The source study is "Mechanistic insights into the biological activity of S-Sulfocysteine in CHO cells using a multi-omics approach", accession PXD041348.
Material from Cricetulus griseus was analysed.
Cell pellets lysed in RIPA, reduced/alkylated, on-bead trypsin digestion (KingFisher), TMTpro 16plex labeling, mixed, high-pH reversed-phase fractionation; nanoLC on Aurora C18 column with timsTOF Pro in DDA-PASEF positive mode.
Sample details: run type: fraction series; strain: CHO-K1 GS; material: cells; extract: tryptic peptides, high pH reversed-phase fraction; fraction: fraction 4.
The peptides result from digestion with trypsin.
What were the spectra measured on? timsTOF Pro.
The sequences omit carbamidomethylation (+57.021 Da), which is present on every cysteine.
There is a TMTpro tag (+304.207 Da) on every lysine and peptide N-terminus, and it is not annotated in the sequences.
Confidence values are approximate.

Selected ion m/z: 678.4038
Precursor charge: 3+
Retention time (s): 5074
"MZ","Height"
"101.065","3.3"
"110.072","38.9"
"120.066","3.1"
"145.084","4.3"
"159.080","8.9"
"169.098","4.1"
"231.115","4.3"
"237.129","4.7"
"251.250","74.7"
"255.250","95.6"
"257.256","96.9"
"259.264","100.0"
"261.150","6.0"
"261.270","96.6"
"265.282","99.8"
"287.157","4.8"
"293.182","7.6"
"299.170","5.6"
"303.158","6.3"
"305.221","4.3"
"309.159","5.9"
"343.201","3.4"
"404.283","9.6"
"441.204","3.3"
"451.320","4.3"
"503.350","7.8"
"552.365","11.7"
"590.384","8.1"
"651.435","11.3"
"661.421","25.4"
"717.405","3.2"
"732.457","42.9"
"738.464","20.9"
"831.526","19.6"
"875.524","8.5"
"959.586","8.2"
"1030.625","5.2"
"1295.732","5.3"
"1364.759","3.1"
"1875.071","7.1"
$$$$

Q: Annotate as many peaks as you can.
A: 451.32 [y1 +K], 552.37 [y2 +T], 651.44 [y3 +V], 738.46 [y4 +S], 875.52 [y5 +H], 404.28 [b1 +V], 503.35 [b2 +V], 590.38 [b3 +S], 661.42 [b4 +A], 732.46 [b5 +A], 831.53 [b6 +V], 959.59 [b7 +Q], 1030.63 [b8 +A], 1295.73 [b10 +QH], 1364.76 [b11-H2O], 299.17 [internal-AVQ], 110.07 [H immonium]

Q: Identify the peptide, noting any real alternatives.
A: VVSAAVQAQHSVTK (0.99)

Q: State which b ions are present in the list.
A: b1, b2, b3, b4, b5, b6, b7, b8 and b10.

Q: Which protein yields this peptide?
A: RAB3 GTPase activating protein subunit 2 (Rab3gap2, A0A8C2LGW3), residues 1219 to 1232; number of other genes with the same peptide: 1.

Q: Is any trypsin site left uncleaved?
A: No, none.

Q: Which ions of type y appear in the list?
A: y1, y2, y3, y4 and y5.